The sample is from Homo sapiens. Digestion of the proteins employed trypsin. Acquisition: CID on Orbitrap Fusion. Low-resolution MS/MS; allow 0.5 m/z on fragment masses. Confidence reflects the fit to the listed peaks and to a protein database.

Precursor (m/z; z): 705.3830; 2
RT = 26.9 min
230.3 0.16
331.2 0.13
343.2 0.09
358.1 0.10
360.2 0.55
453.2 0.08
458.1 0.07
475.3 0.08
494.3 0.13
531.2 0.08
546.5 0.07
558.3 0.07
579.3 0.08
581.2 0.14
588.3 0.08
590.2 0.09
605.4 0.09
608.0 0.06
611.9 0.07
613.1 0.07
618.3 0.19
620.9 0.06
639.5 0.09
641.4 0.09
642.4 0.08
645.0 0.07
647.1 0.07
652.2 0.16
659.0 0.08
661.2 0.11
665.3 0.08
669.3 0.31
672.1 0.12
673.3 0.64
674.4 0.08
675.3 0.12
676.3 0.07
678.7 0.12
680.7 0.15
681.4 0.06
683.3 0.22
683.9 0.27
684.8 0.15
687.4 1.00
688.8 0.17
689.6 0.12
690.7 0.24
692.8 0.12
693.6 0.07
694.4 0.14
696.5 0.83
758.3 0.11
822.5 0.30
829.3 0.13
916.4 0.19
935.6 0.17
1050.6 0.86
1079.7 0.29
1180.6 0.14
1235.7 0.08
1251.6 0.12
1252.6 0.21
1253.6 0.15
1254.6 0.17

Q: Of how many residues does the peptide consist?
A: Length: 10 residues.

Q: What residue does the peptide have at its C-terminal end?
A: R = arginine.

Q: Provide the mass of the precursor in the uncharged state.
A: It is 1408.751 Da, since (m/z − 1.00728) × 2 gives that value.

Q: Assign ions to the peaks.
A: b1 (331.2); y3-NH3 (343.2); y3 (360.2); y4-NH3 (458.1); y4 (475.3); b2 (494.3); y9-H2O^2 (531.2); b3 (581.2); y5 (588.3); b4 (652.2); precursor-H2O^2 (696.5); y6 (758.3); b5 (822.5); y7 (829.3); y8 (916.4); b6 (935.6); b7 (1050.6); y9 (1079.7); b9 (1235.7)

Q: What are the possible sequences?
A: [TMT6plex]-TYSAK[Acetyl]LDNAR - 99%

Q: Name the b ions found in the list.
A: b1, b2, b3, b4, b5, b6, b7 and b9.

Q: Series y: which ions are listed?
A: y3, y4, y5, y6, y7, y8 and y9.